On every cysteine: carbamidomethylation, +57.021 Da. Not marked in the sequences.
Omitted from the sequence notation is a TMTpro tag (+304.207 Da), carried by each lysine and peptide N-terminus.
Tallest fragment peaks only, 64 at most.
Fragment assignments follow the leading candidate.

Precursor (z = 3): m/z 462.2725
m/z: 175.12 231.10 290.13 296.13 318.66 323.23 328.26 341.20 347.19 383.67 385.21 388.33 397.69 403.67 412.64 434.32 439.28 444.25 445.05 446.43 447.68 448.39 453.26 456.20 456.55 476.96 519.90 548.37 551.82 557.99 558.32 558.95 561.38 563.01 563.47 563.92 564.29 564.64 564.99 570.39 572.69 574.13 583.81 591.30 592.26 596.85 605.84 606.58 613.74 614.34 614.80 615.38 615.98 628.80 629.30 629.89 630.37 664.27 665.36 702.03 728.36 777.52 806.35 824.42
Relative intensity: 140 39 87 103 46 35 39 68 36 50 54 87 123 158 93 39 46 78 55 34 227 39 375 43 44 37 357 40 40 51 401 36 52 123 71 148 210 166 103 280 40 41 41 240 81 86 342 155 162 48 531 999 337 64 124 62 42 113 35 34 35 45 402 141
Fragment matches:
175.12,y1
347.19,y3
591.30,y5
296.13,y5^2
434.32,y7^2
397.69,b4^2
446.43,b5^2
519.90,b6^2
570.39,b7^2
605.84,b8^2
596.85,b8-H2O^2
592.26,y5 M+1
Rank 1: RGYLPFTAR [firm, 99%]
Elemental formula: C58[13C]7H102N16[15N]2O15 | Theoretical neutral mass: 1383.7948 Da | Intensity explained: 22% | Bond coverage: 6 of 8 | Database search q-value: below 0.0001 | Observed mass: 1383.796 Da | Order taken from the database: R1-G2, Y3-L4

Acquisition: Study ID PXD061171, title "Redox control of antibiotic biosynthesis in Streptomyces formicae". Organism: Streptomyces formicae. Sample conditions: material: whole-cell biomass; medium: SFM agar; time: 5 days growth. Enzyme: trypsin. Data were collected with CID fragmentation on Orbitrap Eclipse. Expect fragment mass errors of up to 0.5 m/z.